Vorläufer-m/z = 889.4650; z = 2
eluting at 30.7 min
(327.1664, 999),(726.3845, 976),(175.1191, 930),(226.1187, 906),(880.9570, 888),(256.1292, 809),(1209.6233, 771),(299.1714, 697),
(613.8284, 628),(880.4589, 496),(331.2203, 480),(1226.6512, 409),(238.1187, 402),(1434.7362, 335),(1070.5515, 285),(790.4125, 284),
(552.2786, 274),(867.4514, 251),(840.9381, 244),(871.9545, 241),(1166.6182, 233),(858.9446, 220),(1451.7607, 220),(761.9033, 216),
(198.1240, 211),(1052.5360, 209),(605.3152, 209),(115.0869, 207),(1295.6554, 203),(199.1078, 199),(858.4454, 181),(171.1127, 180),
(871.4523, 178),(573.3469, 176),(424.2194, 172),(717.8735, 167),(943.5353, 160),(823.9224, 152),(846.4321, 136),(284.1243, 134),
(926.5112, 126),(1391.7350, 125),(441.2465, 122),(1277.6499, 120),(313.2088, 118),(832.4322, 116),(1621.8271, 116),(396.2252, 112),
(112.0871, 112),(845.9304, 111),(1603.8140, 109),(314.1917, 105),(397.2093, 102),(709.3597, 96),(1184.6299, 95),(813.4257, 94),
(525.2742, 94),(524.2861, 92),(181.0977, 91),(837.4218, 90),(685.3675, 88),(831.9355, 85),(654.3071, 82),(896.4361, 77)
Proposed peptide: PTGAPQPGELQELERR
Chance of being right: 99%
Elemental formula: C75H124N24O26
Mass error: +2.0 ppm
Bonds covered: 10 of 15
Residues whose order the peaks leave open: P7-E9, L10-E12, L13-E14
Interpreted peaks: {"112.09": "immonium R-NH3", "171.11": "a2+", "175.12": "y1+", "181.10": "b2-H2O+", "198.12": "int. PQ-CO", "199.11": "b2+", "226.12": "int. PQ", "238.12": "b3-H2O+", "256.13": "b3+", "284.12": "int. PGE", "299.17": "a4+", "313.21": "y2-H2O+", "314.19": "y2-NH3+", "327.17": "b4+", "331.22": "y2+", "396.23": "a5+", "397.21": "int. PGEL", "424.22": "b5+", "524.29": "a6+", "552.28": "b6+", "573.35": "y4+", "605.32": "y10-NH3++", "613.83": "y10++", "654.31": "int. PGELQE", "685.37": "y5-NH3+", "717.87": "y12-NH3++", "726.38": "y12++", "761.90": "y13++", "790.41": "y14++", "813.43": "y6-NH3+", "831.94": "y15-H2O++", "832.43": "y15-NH3++", "840.94": "y15++", "880.46": "precursor-H2O++", "880.96": "precursor-NH3++", "926.51": "y7-NH3+", "943.54": "y7+", "1209.62": "y10-NH3+", "1226.65": "y10+", "1434.74": "y12-NH3+", "1451.76": "y12+", "1603.81": "b15+"}

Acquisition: Sample details: run type: standard. Fragment ions were generated by HCD. Origin: chemical peptide synthesis.